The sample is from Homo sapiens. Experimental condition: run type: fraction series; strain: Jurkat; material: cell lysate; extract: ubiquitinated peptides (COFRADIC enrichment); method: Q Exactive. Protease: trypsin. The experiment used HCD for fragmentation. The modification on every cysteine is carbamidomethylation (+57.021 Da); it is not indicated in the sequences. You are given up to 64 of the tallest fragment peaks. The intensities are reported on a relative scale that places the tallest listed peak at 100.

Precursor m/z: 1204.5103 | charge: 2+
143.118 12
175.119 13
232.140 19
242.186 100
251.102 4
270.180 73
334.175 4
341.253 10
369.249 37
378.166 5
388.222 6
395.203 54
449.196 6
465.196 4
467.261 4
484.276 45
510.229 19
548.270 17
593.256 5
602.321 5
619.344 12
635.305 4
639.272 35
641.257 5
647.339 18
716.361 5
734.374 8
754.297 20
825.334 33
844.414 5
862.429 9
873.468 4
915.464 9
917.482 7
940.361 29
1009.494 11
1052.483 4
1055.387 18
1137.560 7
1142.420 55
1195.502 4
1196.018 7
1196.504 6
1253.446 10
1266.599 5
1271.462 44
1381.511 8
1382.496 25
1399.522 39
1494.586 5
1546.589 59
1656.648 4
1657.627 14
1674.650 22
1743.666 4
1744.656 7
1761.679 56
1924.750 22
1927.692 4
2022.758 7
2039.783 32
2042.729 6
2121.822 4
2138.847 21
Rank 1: (+42.01)-KVVDYSQFQESDDADEDYGR
Confidence in the match: 85%
Could also be: K(+42.01)VVDYSQFQESDDADEDYGR, probability 10%
Modified residues: acetylation on the N-terminus | Formula: C102H146N26O42 | Calculated mass: 2407.0088 Da | Matched intensity: 91% | Bonds covered: 18 of 19 | Source protein: Nuclear ubiquitous casein and cyclin-dependent kinase substrate 1 (NUCKS1, Q9H1E3) | Observed mass: 2407.006 Da | Order taken from the database: K1-V2
Fragment ions for the first candidate:
a2: 242.186
b2: 270.180
y13: 1546.589
y15: 1761.679
y10: 1142.420
y3: 395.203
b4: 484.276
y11: 1271.462
y12: 1399.522
b3: 369.249
y5: 639.272
y7: 825.334
y17: 2039.783
y8: 940.361
y12-17: 1382.496
y16: 1924.750
y14: 1674.650
y18: 2138.847
y6: 754.297
y4: 510.229
y2: 232.140
b5: 647.339
y9: 1055.387
y14-17: 1657.627
y1: 175.119
a1: 143.118
a5: 619.344
b8: 1009.494
a3: 341.253
y11-18: 1253.446
b7: 862.429
b6: 734.374
y12-18: 1381.511
y17-17: 2022.758
y15-17: 1744.656
b9: 1137.560
b10: 1266.599
b6-18: 716.361
int VDY: 378.166
b7-18: 844.414
y18-17: 2121.822
y15-18: 1743.666
y14-18: 1656.648
int VDYS: 465.196
p-18^2: 1195.502
int YS: 251.102